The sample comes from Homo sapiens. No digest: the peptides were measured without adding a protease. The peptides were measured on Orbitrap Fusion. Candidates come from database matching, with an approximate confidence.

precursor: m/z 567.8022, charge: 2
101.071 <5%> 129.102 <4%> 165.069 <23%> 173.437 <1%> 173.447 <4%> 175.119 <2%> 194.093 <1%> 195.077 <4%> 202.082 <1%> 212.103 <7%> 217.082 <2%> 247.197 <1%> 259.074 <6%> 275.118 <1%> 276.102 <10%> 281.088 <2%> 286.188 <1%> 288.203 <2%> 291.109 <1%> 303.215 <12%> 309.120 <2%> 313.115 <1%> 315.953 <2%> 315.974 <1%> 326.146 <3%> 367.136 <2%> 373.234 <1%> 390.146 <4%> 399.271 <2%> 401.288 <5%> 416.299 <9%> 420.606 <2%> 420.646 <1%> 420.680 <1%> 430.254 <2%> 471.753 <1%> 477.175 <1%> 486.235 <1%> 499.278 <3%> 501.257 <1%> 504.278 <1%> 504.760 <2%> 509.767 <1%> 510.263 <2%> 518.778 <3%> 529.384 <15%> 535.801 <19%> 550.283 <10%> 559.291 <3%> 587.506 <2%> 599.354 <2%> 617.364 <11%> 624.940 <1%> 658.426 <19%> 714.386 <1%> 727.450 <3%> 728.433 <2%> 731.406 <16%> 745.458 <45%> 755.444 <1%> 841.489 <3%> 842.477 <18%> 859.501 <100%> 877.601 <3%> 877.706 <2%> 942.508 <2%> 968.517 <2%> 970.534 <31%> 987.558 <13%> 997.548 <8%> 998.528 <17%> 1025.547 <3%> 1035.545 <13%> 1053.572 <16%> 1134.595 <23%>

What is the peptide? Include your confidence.
M[Oxidation]QNSEIIRK (confidence 99%)

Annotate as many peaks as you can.
101.071 -> imm. Q, 129.102 -> y1-H2O, 202.082 -> int(NS), 212.103 -> b2-CH4SO, 217.082 -> int(SE), 259.074 -> b2-NH3, 276.102 -> b2, 286.188 -> y2-NH3, 303.215 -> y2, 326.146 -> b3-CH4SO, 373.234 -> y6^2, 390.146 -> b3, 399.271 -> y3-NH3, 416.299 -> y3, 430.254 -> y7^2, 477.175 -> b4, 486.235 -> b8-NH3^2, 529.384 -> y4, 535.801 -> precursor-CH4SO^2, 559.291 -> precursor-NH3^2, 658.426 -> y5, 727.450 -> y6-H2O, 728.433 -> y6-NH3, 745.458 -> y6, 841.489 -> y7-H2O, 842.477 -> y7-NH3, 859.501 -> y7, 970.534 -> y8-NH3, 987.558 -> y8, 1134.595 -> precursor